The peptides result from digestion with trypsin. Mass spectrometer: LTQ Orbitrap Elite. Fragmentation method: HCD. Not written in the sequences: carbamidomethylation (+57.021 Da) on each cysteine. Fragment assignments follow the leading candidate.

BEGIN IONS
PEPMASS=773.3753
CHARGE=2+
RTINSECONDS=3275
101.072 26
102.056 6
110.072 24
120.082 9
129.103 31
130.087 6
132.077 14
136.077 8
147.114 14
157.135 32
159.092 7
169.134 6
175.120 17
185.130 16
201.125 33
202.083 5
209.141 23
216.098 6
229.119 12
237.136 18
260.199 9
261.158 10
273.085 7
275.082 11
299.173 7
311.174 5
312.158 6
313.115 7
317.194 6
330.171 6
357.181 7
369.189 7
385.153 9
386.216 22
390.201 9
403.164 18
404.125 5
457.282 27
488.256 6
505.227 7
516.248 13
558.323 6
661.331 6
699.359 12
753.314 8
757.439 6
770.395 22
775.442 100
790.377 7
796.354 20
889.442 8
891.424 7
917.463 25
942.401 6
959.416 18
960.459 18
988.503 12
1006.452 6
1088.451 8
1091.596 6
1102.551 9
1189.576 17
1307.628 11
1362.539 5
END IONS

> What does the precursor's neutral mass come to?
1544.736 Da, which is the difference m/z − 1.00728 multiplied by 2.

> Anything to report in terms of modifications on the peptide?
No.

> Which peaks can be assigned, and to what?
101.072 [imm Q] | 120.082 [imm F] | 175.120 [y1] | 201.125 [a2] | 229.119 [b2] | 357.181 [b3] | 369.189 [y3-NH3] | 386.216 [y3] | 699.359 [y6] | 770.395 [y7] | 917.463 [y8] | 988.503 [y9] | 1102.551 [y10] | 1189.576 [y11]

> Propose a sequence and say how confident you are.
DLQSNAFANQAPNR
Probability correct: 0.99

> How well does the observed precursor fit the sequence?
The error is +1.9 ppm relative to the theoretical m/z of 773.3739.

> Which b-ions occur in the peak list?
b2 and b3.

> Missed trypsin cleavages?
No.